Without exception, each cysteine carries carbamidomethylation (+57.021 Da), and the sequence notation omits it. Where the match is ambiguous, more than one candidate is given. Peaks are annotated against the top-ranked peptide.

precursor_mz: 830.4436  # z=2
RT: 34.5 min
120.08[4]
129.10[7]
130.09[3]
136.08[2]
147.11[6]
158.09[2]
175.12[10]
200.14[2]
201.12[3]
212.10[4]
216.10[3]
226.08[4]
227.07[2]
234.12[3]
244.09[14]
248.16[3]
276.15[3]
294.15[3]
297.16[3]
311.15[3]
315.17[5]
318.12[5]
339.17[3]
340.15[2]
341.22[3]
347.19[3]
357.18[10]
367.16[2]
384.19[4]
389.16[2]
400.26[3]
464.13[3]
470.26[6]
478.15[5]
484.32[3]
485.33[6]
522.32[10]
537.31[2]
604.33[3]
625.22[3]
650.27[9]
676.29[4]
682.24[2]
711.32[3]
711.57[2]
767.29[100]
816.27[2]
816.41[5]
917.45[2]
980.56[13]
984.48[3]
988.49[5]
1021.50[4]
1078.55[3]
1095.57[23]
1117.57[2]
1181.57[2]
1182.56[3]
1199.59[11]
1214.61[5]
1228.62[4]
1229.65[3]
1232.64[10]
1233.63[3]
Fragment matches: 158.09 is y1-NH3, 175.12 is y1, 201.12 is b2, 297.16 is b3-H2O, 315.17 is b3, 522.32 is y4, 980.56 is y8, 1078.55 is y9-NH3, 1095.57 is y9, 1232.64 is y10
Candidate: ISNIHN[+0.9840]GCLKPLHR (prob. 99%)
Calculated mass: 1658.8675 Da
Precursor mass error: +3.1 ppm
Matched intensity: 21%
Cleavages seen: 7 of 13
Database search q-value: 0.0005
From protein: Tetraspanin, putative (G4LWW2)
Protein's organism: Schistosoma mansoni
Residues whose order the peaks leave open: I1-S2, G7-K10, P11-H13

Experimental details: The sample originates from Schistosoma mansoni. Sample conditions: material: male head; time: adult, 45 days after mouse infection; sex: male. Proteins were subjected to digestion with trypsin.